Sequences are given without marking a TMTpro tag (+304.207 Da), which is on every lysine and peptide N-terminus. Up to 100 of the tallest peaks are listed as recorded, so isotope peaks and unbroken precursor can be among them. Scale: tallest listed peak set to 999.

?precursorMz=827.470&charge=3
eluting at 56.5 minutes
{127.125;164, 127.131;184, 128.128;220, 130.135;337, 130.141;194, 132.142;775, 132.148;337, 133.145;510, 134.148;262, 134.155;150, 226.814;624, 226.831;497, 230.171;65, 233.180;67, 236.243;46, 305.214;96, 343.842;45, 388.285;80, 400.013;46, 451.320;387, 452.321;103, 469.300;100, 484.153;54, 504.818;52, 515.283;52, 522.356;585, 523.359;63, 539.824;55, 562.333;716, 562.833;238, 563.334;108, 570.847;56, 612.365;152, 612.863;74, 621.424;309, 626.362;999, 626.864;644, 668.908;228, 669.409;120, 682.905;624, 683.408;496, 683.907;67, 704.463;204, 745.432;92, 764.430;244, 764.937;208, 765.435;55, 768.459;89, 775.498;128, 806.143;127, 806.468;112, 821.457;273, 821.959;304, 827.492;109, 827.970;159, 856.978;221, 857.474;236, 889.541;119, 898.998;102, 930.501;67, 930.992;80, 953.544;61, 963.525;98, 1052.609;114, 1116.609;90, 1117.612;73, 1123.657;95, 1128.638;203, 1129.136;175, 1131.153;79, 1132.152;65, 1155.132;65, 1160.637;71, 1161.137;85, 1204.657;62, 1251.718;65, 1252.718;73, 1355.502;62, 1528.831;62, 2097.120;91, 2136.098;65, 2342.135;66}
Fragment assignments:
mz,ion
127.125,reporter ion
127.131,reporter ion
128.128,reporter ion
130.135,reporter ion
130.141,reporter ion
132.142,reporter ion
132.148,reporter ion
133.145,reporter ion
134.148,reporter ion
134.155,reporter ion
305.214,intact tag
451.320,y1
452.321,y1 M+1
469.300,b3++
504.818,b4++
522.356,y2
523.359,y2 M+1
562.333,b5++
562.833,b5++ M+1
563.334,b5++ M+2
621.424,y3
626.362,b6++
626.864,b6++ M+1
682.905,b7++
683.408,b7++ M+1
683.907,b7++ M+2
704.463,y4-CH4SO
764.430,b8++
764.937,b8++ M+1
765.435,b8++ M+2
768.459,y4
775.498,y5-CH4SO
806.143,precursor-CH4SO+++
821.457,b9++
821.959,b9++ M+1
856.978,b10++
857.474,b10++ M+1
889.541,y6-CH4SO
930.501,b11++
953.544,y6
1052.609,y7-CH4SO
1116.609,y7
1117.612,y7 M+1
1123.657,b5
1251.718,b6
1252.718,b6 M+1
Leading candidate: KAEADQIYNAM[+15.9949]VAK (firm)
Mods: oxidation on M11; Chemical formula: C91[13C]21H185N21[15N]6O32S; Calculated mass: 2479.3926 Da; Backbone bonds with an ion: 11 of 13; Protein match: Dipeptidyl anminopeptidase (Bd2519, Q6MK90); Location: 586-599; Taxon: Bdellovibrio bacteriovorus; Precursor neutral mass: 2479.388 Da; Residues the ladder does not order: K1-E3

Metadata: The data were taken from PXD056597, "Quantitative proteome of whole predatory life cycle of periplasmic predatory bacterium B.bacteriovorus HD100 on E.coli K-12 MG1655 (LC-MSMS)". The sample was prepared from Bdellovibrio bacteriovorus HD100. Protein cleavage by trypsin. MS instrument: Orbitrap Fusion Lumos.